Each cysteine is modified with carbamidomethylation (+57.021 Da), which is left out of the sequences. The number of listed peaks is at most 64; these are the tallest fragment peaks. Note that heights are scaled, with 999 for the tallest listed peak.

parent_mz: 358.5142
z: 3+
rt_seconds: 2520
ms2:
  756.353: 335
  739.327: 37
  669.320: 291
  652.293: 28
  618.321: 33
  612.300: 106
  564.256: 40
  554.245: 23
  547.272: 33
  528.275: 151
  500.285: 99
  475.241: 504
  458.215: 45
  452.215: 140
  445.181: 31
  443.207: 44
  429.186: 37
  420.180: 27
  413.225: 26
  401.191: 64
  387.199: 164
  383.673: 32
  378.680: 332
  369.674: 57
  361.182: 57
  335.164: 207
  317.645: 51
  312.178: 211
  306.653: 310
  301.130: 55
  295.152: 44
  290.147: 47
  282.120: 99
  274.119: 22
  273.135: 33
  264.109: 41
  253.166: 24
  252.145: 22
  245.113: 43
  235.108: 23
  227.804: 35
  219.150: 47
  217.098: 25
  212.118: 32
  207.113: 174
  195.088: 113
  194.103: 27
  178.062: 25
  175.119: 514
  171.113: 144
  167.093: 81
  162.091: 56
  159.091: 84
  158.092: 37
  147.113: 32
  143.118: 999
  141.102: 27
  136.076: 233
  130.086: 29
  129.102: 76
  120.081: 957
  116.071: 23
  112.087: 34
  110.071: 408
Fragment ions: 175.119 = y1; 312.178 = y2; 475.241 = y3; 612.300 = y4; 306.653 = y4++; 669.320 = y5; 335.164 = y5++; 756.353 = y6; 378.680 = y6++; 452.215 = y7++; 171.113 = b2; 158.092 = y1-NH3; 295.152 = y2-NH3; 458.215 = y3-NH3; 652.293 = y5-NH3; 739.327 = y6-NH3; 369.674 = y6-H2O++; 443.207 = y7-H2O++; 387.199 = b4-H2O; 143.118 = a2; 167.093 = int. GH-CO; 195.088 = int. GH; 207.113 = int. FS-CO; 217.098 = int. FS-H2O; 235.108 = int. FS; 264.109 = int. SGH-H2O; 273.135 = int. HY-CO; 282.120 = int. SGH; 301.130 = int. HY; 429.186 = int. FSGH; 445.181 = int. SGHY; 110.071 = Imm-H; 112.087 = Imm-R-NH3; 120.081 = Imm-F; 136.076 = Imm-Y
Assignment: AVFSGHYHR
Chance of being right: 0.99
Precursor error: +0.5 ppm
Share of listed intensity explained: 84%
Bond coverage: 7 of 8
Source protein: Serine/threonine-protein phosphatase CPPED1 (Cpped1, Q8BFS6)
Location: 241-249
Organism: Mus musculus
Neutral mass: 1072.521 Da

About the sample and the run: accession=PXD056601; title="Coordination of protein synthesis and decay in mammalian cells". The sample is from Mus musculus. Enzymatic digestion was performed using trypsin. Measured on Orbitrap Exploris 480 (HCD).